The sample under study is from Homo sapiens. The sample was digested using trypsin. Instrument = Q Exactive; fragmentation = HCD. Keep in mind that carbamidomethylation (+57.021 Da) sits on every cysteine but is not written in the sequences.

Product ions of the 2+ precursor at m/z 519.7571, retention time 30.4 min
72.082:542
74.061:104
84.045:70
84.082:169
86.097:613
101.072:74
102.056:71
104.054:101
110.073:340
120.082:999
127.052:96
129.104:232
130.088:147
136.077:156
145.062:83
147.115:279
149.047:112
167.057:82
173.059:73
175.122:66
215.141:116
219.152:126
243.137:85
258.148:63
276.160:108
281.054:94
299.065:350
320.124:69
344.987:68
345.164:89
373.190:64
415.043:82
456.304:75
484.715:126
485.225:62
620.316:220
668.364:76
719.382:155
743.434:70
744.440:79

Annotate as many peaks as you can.
147.115  y1+ +K
276.160  y2+ +E
620.316  y5+ +NMV
719.382  y6+ +V
173.059  b2+ +GD
320.124  b3+ +F
129.104  y1-H2O+
130.088  y1-NH3+
258.148  y2-H2O+
145.062  a2+
345.164  int VNM
72.082  imm. V
84.045  imm. E-H2O
84.082  imm. K-NH3
102.056  imm. E
104.054  imm. M
120.082  imm. F

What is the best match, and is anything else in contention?
* GDFVNMVEK | 98%